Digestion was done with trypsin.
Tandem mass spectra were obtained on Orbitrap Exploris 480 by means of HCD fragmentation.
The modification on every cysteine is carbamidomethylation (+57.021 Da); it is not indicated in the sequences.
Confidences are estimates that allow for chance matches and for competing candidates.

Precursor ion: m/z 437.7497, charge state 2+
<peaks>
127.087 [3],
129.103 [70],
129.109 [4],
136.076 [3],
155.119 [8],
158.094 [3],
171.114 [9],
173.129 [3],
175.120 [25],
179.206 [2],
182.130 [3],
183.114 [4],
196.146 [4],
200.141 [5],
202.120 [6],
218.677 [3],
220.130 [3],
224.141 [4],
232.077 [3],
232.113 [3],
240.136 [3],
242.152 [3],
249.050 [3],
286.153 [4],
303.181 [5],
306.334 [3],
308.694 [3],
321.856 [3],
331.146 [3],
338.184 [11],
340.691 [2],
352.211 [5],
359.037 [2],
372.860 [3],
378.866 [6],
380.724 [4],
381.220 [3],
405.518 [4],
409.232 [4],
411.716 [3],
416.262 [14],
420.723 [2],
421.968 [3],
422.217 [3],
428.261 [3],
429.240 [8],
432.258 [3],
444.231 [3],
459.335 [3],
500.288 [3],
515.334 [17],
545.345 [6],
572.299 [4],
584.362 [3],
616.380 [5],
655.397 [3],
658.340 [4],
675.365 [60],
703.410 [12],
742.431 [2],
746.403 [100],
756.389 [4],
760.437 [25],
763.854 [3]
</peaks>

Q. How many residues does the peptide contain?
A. The peptide has 7 residues.

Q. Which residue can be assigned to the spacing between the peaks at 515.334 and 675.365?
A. Gap: 160.031 | Match: cysteine (C) with carbamidomethylation | Residue mass: 160.031

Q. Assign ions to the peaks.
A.
mz,ion
175.120,y1
303.181,y2
416.262,y3
515.334,y4
675.365,y5
338.184,y5 2+
746.403,y6
200.141,b2
158.094,y1-NH3
286.153,y2-NH3
658.340,y5-NH3
182.130,b2-H2O
183.114,b2-NH3
429.240,p-NH3 2+
232.077,internal AC
242.152,internal LQ
331.146,internal ACV
444.231,internal ACVL

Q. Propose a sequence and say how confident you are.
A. KACVLQR 0.99

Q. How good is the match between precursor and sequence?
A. Compared with the calculated m/z (437.7500), the error amounts to -0.7 ppm.